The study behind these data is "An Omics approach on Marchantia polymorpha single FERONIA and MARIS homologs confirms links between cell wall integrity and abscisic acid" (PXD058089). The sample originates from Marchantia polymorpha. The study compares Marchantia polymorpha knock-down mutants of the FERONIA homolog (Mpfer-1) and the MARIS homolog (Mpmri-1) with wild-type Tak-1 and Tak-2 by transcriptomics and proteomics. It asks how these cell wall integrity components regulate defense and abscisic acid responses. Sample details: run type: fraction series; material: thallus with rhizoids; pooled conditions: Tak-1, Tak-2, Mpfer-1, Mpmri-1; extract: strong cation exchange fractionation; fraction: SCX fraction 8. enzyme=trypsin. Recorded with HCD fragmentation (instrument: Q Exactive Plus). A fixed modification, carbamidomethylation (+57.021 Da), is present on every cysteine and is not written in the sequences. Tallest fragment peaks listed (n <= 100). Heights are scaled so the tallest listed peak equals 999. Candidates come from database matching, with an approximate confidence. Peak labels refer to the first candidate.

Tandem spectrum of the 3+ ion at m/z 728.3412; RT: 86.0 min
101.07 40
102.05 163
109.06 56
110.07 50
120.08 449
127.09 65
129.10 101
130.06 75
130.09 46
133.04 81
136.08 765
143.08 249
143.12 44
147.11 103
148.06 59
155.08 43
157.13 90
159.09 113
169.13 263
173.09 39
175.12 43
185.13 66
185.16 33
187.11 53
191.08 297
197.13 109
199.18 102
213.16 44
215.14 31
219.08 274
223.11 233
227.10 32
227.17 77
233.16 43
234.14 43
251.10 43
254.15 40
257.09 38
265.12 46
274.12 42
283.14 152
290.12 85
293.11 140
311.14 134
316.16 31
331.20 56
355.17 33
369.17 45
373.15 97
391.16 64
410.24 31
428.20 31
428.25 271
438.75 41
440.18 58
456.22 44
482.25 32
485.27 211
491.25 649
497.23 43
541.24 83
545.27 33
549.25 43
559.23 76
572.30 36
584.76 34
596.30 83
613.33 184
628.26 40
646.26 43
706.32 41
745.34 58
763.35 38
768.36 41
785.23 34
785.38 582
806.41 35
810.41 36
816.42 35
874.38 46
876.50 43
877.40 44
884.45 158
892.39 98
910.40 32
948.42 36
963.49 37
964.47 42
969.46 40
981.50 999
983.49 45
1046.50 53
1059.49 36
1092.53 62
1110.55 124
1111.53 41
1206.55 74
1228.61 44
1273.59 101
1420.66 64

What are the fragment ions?
147.11 y1
234.14 y2
331.20 y3
428.25 y4
485.27 y5
613.33 y6
785.38 y8
884.45 y9
981.50 y10
491.25 y10++
1110.55 y11
1273.59 y12
219.08 b2
290.12 b3
391.16 b4
129.10 y1-H2O
130.09 y1-NH3
410.24 y4-H2O
596.30 y6-NH3
963.49 y10-H2O
964.47 y10-NH3
482.25 y10-H2O++
1092.53 y11-H2O
373.15 b4-H2O
559.23 b5-H2O
646.26 b6-H2O
745.34 b7-H2O
191.08 a2
127.09 internal GP-CO
155.08 internal GP
169.13 internal PV-CO
173.09 internal AT
187.11 internal SV
197.13 internal PV
227.10 internal EP
254.15 internal PVG
265.12 internal YE-CO
274.12 internal WS
283.14 internal FY-CO
293.11 internal YE
311.14 internal FY
369.17 internal PVGD
440.18 internal FYE
497.23 internal PVGDQ
101.07 imm Q
102.05 imm E
120.08 imm F
136.08 imm Y
159.09 imm W

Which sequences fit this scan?
SMATWSVFYEPVGDQGPPSK - 0.99

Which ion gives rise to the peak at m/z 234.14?
m/z 234.14: y2, the last 2 residues (SK), charge 1+.